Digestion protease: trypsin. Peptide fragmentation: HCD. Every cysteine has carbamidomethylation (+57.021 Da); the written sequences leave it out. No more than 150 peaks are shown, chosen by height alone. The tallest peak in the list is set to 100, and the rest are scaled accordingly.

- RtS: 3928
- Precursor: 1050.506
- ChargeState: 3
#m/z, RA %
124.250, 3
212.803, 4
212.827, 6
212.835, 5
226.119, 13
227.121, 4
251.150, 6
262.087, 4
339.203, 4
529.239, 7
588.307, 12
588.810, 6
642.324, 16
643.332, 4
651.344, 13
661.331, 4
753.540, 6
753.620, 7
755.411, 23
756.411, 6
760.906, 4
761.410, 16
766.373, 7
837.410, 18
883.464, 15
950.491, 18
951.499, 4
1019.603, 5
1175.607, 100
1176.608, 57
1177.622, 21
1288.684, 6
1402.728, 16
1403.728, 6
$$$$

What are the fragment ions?
1175.607 -> y10; 1176.608 -> y10 isotope; 755.411 -> b6; 950.491 -> y8; 837.410 -> y7; 1402.728 -> y12; 642.324 -> b5; 883.464 -> b7; 226.119 -> y3^2+; 651.344 -> y5; 588.307 -> y10^2+; 529.239 -> b4; 766.373 -> y6; 588.810 -> y10^2+ isotope; 1403.728 -> y12 isotope; 1288.684 -> y11; 251.150 -> b2; 756.411 -> b6 isotope; 951.499 -> y8 isotope; 643.332 -> b5 isotope; 262.087 -> int. CT; 339.203 -> int. IPQ

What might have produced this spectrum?
* HLDYLIQCTNEM[Oxidation]NVNIPQLADSLFER (prob. 0.99)

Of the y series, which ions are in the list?
y3, y5, y6, y7, y8, y10, y11 and y12.

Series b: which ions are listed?
b2, b4, b5, b6 and b7.

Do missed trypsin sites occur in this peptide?
Missed sites: 0.